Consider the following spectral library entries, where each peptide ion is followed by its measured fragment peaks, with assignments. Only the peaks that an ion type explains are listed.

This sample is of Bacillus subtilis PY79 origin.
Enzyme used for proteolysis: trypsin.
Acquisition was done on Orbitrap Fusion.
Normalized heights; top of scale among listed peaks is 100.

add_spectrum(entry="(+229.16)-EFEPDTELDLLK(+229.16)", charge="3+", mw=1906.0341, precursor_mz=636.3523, productMz=np.array([102.055,120.081,201.124,213.087,229.119,230.171,231.098,359.214,376.277,478.287,489.361,506.282,602.445,607.330,717.472,830.556,847.404,930.441,948.453,1049.502,1059.484,1077.494,1305.604]), ab=np.array([11,14,6,12,4,37,7,15,100,5,71,16,25,16,36,8,51,21,21,9,13,34,15]), ion=["imm E","imm F","int. LD-CO","int. PD","int. LD","whole tag","int. TE","b1","y1","a2","y2","b2","y3","a3","y4","y5","b5","b6-H2O","b6","a7","b7-H2O","b7","b9"])
Est. probability: 0.99